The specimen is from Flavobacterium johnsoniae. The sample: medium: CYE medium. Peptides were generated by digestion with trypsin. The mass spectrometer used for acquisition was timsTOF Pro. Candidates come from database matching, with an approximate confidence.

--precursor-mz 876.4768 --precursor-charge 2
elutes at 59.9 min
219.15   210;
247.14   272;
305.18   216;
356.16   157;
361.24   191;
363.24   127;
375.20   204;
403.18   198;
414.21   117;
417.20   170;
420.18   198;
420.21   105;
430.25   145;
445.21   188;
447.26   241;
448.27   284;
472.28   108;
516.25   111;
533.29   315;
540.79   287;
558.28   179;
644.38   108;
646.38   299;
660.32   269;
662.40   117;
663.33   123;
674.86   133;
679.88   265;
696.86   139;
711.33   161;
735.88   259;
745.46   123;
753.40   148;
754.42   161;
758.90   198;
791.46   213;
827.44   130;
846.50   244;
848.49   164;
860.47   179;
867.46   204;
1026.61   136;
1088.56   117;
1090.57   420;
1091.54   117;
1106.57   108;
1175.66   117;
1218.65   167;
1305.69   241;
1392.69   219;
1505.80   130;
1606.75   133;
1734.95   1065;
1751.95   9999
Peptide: VFLSSKEDTVLLDSAK
Reliability: high, 99%
Runners-up: n/a
Mods: none
Elemental formula: C78H130N18O27
Theoretical neutral mass: 1750.9353 Da
Mass error: +2.1 ppm
Cleavages seen: 10 of 15
Protein: Uncharacterized protein (SAMN05444388_12331, A0A1M5W4S8)
Residues: 18-33
Species: Flavobacterium johnsoniae
Neutral mass: 1750.939 Da
Labelled peaks: 305.18 y3, 420.21 y4, 533.29 y5, 646.38 y6, 846.50 y8, 1090.57 y10, 1218.65 y11, 1305.69 y12, 696.86 y13^2, 1505.80 y14, 753.40 y14^2, 247.14 b2, 447.26 b4, 662.40 b6, 1106.57 b10, 403.18 y4-NH3, 644.38 b6-H2O, 1088.56 b10-H2O, 758.90 b14-H2O^2, 219.15 a2, 867.46 p-H2O^2, 1751.95 p